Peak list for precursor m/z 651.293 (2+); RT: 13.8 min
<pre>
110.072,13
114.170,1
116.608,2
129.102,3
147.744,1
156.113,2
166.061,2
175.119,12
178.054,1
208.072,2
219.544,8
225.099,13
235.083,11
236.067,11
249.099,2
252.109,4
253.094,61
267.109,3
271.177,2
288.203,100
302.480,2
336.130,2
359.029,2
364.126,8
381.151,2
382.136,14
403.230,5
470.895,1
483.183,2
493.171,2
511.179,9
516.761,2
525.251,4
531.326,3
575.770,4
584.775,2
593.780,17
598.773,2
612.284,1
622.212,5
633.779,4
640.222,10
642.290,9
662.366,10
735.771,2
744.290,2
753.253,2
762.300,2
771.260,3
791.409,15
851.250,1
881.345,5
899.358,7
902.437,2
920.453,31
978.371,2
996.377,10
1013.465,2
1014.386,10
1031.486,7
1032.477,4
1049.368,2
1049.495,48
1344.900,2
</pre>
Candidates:
1) N(deam)HEEEMKDLR 0.99
PTMs: deamidation on N1 | Molecular formula: C52H84N16O21S | Calculated mass: 1300.5718 Da | Explained intensity: 88% | Backbone bonds with an ion: 9 of 9 | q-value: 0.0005 | Species: Homo sapiens | Measured neutral mass: 1300.571 Da
What each peak is:
<pre>
110.072,13 (immonium H)
114.170,1 (unknown)
116.608,2 (unknown)
129.102,3 (unknown)
147.744,1 (unknown)
156.113,2 (unknown)
166.061,2 (unknown)
175.119,12 (y1)
178.054,1 (unknown)
208.072,2 (unknown)
219.544,8 (unknown)
225.099,13 (a2)
235.083,11 (b2-H2O)
236.067,11 (b2-NH3)
249.099,2 (internal-HE-H2O)
252.109,4 (unknown)
253.094,61 (b2)
267.109,3 (internal-HE)
271.177,2 (y2-NH3)
288.203,100 (y2)
302.480,2 (unknown)
336.130,2 (unknown)
359.029,2 (unknown)
364.126,8 (b3-H2O)
381.151,2 (unknown)
382.136,14 (b3)
403.230,5 (y3)
470.895,1 (unknown)
483.183,2 (a4)
493.171,2 (b4-H2O)
511.179,9 (b4)
516.761,2 (unknown)
525.251,4 (y8^2)
531.326,3 (y4)
575.770,4 (unknown)
584.775,2 (y9-H2O^2)
593.780,17 (y9^2)
598.773,2 (unknown)
612.284,1 (unknown)
622.212,5 (b5-H2O)
633.779,4 (unknown)
640.222,10 (b5)
642.290,9 (precursor-H2O^2)
662.366,10 (y5)
735.771,2 (unknown)
744.290,2 (unknown)
753.253,2 (b6-H2O)
762.300,2 (unknown)
771.260,3 (b6)
791.409,15 (y6)
851.250,1 (unknown)
881.345,5 (b7-H2O)
899.358,7 (b7)
902.437,2 (y7-H2O)
920.453,31 (y7)
978.371,2 (unknown)
996.377,10 (b8-H2O)
1013.465,2 (unknown)
1014.386,10 (b8)
1031.486,7 (y8-H2O)
1032.477,4 (y8-NH3)
1049.368,2 (unknown)
1049.495,48 (y8)
1344.900,2 (unknown)
</pre>

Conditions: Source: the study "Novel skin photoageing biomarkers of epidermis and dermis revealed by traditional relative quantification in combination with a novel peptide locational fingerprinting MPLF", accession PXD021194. Origin (species): Homo sapiens. The sample: material: skin epidermis. The sample was digested using trypsin. The instrument in this experiment was Q Exactive; ions were fragmented by HCD.